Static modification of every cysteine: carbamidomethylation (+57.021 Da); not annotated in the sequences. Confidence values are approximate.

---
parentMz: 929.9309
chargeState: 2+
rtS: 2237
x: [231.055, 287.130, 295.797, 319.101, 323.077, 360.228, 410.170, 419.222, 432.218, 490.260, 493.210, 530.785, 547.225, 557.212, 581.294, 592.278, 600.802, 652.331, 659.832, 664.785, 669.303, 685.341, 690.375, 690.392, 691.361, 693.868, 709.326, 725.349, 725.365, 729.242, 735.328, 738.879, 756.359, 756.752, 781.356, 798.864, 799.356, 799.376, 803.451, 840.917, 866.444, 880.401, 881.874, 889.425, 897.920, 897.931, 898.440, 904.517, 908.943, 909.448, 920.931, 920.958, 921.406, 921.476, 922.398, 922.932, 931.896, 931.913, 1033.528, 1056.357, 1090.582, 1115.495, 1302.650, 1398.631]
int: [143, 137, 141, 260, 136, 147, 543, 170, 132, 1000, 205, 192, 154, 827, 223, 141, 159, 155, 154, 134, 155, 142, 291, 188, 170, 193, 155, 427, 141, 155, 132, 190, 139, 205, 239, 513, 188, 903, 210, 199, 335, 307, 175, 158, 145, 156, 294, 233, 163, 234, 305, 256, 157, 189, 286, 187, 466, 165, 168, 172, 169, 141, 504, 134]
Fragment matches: 490.260: y4, 690.375: y6, 803.451: y7, 904.517: y8, 1090.582: y10, 1302.650: y12, 725.349: y13²⁺, 798.864: y14²⁺, 880.401: y15²⁺, 410.170: b3, 557.212: b4, 287.130: y2-NH3, 493.210: b4-CH4SO, 897.931: parent-CH4SO²⁺, 920.931: parent-H2O²⁺, 921.406: parent-NH3²⁺, 898.440: parent-CH4SO²⁺ iso1
Candidate sequences:
1. VYM[+15.9949]M[+15.9949]PDGETITVSVER 99%
Modifications: oxidation on M3 and oxidation on M4; Mass error: -0.9 ppm; Cleavages seen: 9 of 15; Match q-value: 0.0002; From protein: Actin, cytoplasmic 2 (NEF87_003313, A0ABY6HUK8); Location: 242-257; Species: Candidatus Lokiarchaeum; Residues the ladder does not order: P5-D6, G7-E8, T11-V12, S13-R16

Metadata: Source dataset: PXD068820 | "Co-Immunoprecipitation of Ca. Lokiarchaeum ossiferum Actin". Material from Candidatus Lokiarchaeum ossiferum was analysed. Recorded for this sample: material: formaldehyde-crosslinked cell lysate; treatment: IgG beads (control); extract: immunoprecipitation, on-bead digest. Cleaved with trypsin. Spectrometer: timsTOF HT.